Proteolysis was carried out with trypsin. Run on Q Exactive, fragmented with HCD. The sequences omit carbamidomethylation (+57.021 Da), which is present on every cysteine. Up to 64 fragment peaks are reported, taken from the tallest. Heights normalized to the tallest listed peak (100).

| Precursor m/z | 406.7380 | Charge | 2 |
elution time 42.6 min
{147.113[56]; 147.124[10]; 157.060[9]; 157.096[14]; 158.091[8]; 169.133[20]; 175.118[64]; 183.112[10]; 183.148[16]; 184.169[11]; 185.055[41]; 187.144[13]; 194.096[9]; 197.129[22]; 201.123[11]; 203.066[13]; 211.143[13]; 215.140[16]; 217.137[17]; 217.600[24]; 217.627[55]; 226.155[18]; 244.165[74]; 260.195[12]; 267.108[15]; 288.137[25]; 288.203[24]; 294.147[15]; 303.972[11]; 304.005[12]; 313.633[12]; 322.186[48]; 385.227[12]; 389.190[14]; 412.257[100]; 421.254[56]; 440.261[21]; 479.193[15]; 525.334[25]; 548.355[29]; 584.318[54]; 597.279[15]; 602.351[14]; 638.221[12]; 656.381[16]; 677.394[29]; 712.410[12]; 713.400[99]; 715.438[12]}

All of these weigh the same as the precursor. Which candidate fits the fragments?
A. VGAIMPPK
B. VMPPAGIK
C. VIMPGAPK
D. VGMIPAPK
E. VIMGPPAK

Option: D; peptide: VGMIPAPK.

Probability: 0.99
Fragment matches: 147.113 -> y1 | 157.096 -> b2 | 226.155 -> y2-H2O | 244.165 -> y2 | 288.137 -> b3 | 412.257 -> y4 | 525.334 -> y5 | 656.381 -> y6 | 713.400 -> y7